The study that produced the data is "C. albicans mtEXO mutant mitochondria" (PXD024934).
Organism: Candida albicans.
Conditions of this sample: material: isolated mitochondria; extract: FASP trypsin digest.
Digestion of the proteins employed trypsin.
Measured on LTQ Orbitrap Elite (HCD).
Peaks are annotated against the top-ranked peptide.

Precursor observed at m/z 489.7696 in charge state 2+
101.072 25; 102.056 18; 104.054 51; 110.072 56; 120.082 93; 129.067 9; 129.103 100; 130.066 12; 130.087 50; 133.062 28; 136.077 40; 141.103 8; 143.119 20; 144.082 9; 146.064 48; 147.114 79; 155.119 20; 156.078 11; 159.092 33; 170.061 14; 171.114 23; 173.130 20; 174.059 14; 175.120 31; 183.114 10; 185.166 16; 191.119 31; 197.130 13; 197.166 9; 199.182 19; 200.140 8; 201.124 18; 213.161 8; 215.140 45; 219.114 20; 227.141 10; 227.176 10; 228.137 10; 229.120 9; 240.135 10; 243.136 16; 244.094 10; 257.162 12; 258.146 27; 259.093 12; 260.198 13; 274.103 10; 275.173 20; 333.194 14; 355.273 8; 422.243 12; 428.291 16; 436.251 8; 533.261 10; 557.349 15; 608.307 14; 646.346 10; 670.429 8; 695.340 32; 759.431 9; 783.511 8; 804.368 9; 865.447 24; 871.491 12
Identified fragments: 147.11 y1, 275.17 y2, 422.24 y3, 608.31 y5, 695.34 y6, 865.45 y8, 171.11 b2, 129.10 y1-H2O, 130.09 y1-NH3, 257.16 y2-H2O, 258.15 y2-NH3, 143.12 a2, 274.10 internal SGE, 101.07 Imm-Q, 102.06 Imm-E, 120.08 Imm-F
Sequence: LGLSGEFQK, probability 0.99
Mods: none | Theoretical neutral mass: 977.5182 Da | Matched intensity: 40% | Order not shown by the fragments: G5-E6